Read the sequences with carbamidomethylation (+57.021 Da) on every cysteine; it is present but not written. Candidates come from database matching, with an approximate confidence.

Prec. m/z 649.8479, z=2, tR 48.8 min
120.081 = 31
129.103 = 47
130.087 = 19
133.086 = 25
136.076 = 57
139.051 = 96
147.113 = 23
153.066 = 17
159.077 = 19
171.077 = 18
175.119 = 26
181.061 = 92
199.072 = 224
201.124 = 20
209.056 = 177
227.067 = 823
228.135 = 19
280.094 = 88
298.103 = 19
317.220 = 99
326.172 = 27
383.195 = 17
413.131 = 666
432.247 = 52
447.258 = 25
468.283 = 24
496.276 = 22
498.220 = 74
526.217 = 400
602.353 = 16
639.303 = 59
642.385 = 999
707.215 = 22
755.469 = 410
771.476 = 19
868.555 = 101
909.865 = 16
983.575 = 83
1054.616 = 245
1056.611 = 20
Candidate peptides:
1. [Acetyl]-DSADLLPLDGLK [0.99]
Modifications: acetylation on the N-terminus
Formula: C57H95N13O21
Precursor error: +3.6 ppm
Share of listed intensity explained: 79%
Taxon: Homo sapiens
Precursor neutral mass: 1297.681 Da
Order not shown by the fragments: D1-S2, P7-L8, G10-L11
What each peak is:
y6	642.385
b2-H2O	227.067
b4-H2O	413.131
y7	755.469
b5-H2O	526.217
y10	1054.616
y8	868.555
y3	317.220
y9	983.575
b6-H2O	639.303
y4	432.247
y1-H2O	129.103
internal PLD	326.172
y1	147.113
internal PLDGL	496.276
y1-NH3	130.087
b3-H2O	298.103
internal SA	159.077
internal PLDG	383.195

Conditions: The sample comes from Homo sapiens. Protease used: trypsin. Fragmentation method: HCD.